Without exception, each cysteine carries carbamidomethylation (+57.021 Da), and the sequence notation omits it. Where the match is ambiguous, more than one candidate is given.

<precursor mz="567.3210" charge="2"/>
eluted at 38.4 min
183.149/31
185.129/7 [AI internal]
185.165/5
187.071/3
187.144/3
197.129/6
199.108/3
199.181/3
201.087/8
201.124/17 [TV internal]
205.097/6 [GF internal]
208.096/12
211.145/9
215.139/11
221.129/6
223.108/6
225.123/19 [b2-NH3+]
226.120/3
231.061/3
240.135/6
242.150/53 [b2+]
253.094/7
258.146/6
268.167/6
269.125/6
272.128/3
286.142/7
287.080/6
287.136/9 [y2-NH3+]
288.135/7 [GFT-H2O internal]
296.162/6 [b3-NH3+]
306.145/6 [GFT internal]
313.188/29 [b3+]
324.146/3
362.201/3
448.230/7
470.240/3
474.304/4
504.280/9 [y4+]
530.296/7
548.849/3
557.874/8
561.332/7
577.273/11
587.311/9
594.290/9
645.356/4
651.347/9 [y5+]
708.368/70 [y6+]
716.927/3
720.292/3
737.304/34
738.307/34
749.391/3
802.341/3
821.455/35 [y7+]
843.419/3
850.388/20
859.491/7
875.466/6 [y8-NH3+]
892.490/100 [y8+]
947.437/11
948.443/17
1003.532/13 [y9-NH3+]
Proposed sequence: LQAIGFTVER (very strong, 99%)
Chemical formula: C51H84N14O15
Error: +3.0 ppm
Bonds covered: 5 of 9
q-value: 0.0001
Neutral mass: 1132.627 Da
Residues whose order the peaks leave open: L1-Q2, T7-R10

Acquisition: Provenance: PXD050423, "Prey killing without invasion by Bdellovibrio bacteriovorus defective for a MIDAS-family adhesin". Protein digestion was performed with trypsin. MS/MS on Q Exactive, fragmentation by HCD.